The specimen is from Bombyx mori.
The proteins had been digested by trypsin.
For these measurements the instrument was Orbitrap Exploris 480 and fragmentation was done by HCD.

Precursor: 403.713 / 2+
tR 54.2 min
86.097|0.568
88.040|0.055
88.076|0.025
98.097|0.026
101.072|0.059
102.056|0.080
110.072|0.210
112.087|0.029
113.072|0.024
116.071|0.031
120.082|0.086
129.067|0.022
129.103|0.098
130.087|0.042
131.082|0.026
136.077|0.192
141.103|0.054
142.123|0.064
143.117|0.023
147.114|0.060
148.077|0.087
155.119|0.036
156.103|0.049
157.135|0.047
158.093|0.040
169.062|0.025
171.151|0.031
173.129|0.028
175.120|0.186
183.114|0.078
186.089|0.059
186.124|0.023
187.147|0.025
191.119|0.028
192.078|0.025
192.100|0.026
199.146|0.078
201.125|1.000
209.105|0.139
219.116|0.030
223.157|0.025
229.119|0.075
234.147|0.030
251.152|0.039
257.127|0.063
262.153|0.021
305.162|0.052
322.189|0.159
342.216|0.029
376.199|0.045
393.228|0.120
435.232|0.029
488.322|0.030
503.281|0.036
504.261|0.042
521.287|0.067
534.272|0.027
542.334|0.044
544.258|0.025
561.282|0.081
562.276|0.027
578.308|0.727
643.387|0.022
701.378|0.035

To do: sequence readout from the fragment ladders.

Precursor record: m/z 403.713 | charge 2+ | neutral mass 805.411 Da.

From the C-terminus, the y series, with water plus one proton (19.018) as its origin:
y1 175.120: +156.102 = R
y2 322.189: +147.069 = F
y3 393.228: +71.039 = A
y4 521.287: +128.059 = Q
y5 578.308: +57.021 = G
Spacing between the final y ion and MH+: 228.11 = tentatively D + L/I, or E + V, or M + P, order unknown

These singly charged ions give only part of the sequence: {228.11}GQAFR.

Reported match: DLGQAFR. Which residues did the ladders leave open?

228.11 Da is DL, whose residues add up to 228.111.
The peptide's calculated mass is 805.408 Da.

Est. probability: 0.99
Identified fragments: 86.097 L/I immonium, 88.040 a1, 101.072 Q immonium, 112.087 R-17 immonium, 120.082 F immonium, 158.093 y1-17, 175.120 y1, 186.089 internal-GQ, 191.119 internal-AF-28, 201.125 a2, 219.116 internal-AF, 229.119 b2, 257.127 internal-GQA, 305.162 y2-17, 322.189 y2, 376.199 y3-17, 393.228 y3, 504.261 y4-17, 521.287 y4, 561.282 y5-17, 578.308 y5